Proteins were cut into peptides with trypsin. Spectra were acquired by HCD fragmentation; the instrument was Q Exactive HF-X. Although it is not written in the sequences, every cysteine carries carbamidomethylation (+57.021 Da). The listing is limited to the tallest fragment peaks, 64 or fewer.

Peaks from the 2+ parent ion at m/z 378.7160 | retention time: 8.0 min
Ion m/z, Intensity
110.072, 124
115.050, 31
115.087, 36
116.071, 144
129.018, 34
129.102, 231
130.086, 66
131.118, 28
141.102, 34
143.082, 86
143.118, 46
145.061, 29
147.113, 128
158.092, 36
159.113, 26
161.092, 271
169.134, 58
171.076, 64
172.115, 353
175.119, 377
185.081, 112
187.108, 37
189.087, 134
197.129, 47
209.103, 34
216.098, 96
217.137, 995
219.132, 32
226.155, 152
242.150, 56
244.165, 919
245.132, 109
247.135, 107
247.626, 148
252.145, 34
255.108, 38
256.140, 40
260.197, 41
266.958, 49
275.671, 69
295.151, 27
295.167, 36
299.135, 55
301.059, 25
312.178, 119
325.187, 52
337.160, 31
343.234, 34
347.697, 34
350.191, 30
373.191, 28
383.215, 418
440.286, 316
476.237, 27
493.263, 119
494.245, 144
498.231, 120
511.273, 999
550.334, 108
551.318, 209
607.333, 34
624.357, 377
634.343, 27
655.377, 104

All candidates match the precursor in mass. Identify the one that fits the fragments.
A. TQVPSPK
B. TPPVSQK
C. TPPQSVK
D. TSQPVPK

D

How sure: 0.99
Fragment matches: [(244.165, "y2"), (440.286, "y4"), (161.092, "a2"), (129.102, "y1-H2O"), (551.318, "y5-NH3"), (226.155, "y2-H2O"), (189.087, "b2"), (147.113, "y1"), (655.377, "y6"), (130.086, "y1-NH3"), (171.076, "b2-H2O"), (299.135, "b3-H2O"), (325.187, "internal-QPV"), (343.234, "y3")]